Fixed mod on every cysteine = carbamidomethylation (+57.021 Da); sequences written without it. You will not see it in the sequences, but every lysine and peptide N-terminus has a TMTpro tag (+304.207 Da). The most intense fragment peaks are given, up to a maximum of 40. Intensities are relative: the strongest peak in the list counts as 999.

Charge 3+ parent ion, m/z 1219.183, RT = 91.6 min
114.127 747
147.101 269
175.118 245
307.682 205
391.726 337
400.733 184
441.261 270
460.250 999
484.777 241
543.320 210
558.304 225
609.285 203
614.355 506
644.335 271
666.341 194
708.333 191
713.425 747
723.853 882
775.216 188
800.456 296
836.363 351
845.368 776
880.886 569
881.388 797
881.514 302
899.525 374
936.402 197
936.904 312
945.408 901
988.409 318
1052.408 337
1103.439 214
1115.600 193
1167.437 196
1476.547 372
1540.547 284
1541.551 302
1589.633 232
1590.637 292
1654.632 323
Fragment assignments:
- y1 +R, 175.118
- y4 +PST, 460.250
- y6 +TM(ox), 708.333
- y8 +TY(ph), 1052.408
- y9 +D, 1167.437
- y12 +DEE, 1540.547
- b2 +TH, 543.320
- b3 +A, 614.355
- b3²⁺, 307.682
- b4 +V, 713.425
- b5 +S, 800.456
- b5²⁺, 400.733
- b6 +V, 899.525
- b8 +SE, 1115.600
- b8²⁺, 558.304
- b10²⁺ +TD, 666.341
- b11²⁺ +D, 723.853
- b12²⁺ +Y(ph), 845.368
- b13²⁺ +A, 880.886
- b14²⁺ +E, 945.408
- y6-CH4SO, 644.335
- y8-CH4SO, 988.409
- y9-CH4SO, 1103.439
- y12-CH4SO, 1476.547
- b5-H2O²⁺, 391.726
- b6-H2O, 881.514
- b6-H2O²⁺, 441.261
- b7-H2O²⁺, 484.777
- b12-H2O²⁺, 836.363
- b14-H2O²⁺, 936.402
- b24-H2O²⁺, 1589.633
- b13²⁺ iso1, 881.388
- b14-H2O²⁺ iso1, 936.904
- y12 iso1, 1541.551
Interpretation: THAVSVSETDDY(ph)AEIIDEEDTY(ph)TM(ox)PSTR (0.99)
Modified residues: phosphorylation on Y12, phosphorylation on Y22 and oxidation on M24; Elemental formula: C141[13C]7H230N34[15N]2O65P2S; Monoisotopic mass: 3654.5170 Da; Intensity explained: 87%; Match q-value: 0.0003; Protein match: Focal adhesion kinase 1 (PTK2, Q05397); Precursor neutral mass: 3654.527 Da

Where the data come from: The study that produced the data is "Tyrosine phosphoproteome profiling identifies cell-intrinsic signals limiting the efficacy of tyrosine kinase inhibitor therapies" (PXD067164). The sample originates from Homo sapiens. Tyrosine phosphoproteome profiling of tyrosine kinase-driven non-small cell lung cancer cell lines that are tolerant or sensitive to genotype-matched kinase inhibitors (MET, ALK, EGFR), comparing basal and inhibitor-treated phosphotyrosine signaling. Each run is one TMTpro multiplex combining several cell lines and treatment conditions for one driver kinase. Recorded for this sample: material: cultured cancer cells; medium: RPMI-1640 with 10% FBS; extract: phosphotyrosine peptide immunoprecipitation then Fe-NTA enrichment. Digested with trypsin. Mass spectrometer Orbitrap Exploris 480, fragmentation HCD.